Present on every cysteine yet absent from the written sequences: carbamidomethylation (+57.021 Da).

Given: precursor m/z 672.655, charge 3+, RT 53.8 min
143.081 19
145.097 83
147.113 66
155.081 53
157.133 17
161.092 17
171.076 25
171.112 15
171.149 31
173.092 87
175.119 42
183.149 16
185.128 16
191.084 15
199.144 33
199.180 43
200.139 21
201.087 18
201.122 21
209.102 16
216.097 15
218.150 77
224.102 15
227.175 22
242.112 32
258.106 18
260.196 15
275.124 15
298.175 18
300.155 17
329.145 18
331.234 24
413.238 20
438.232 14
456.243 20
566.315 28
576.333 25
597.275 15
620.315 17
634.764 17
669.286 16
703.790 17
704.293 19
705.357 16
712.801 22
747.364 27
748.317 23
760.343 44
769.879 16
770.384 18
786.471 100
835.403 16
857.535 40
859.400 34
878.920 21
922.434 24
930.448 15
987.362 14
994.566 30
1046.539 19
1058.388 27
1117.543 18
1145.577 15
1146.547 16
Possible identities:
1. ATSSMEYDHHAPLSSAIAK [0.99]
Modifications: none | Chemical formula: C86H134N24O30S | Intensity explained: 52% | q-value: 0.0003
Annotated peaks:
786.471 y8
173.092 b2
145.097 a2
218.150 y2
147.113 y1
155.081 b2-H2O
242.112 b3-H2O
994.566 y10
566.315 y11++
576.333 y6
922.434 y17++
331.234 y3
201.122 y2-NH3
200.139 y2-H2O
878.920 y16++
456.243 internal-PLSSA
770.384 y14++ 13C
329.145 b4-H2O
298.175 internal-PLS
157.133 internal-AI-CO
769.879 y14++
705.357 y13++
185.128 internal-AI
209.102 internal-HA
835.403 y15++
275.124 internal-HH

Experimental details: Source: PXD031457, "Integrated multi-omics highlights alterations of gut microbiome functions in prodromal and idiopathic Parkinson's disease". Experimental condition: organism: human gut metagenome; material: feces. The proteins were cleaved with trypsin. Mass spectrometer used: Q Exactive HF.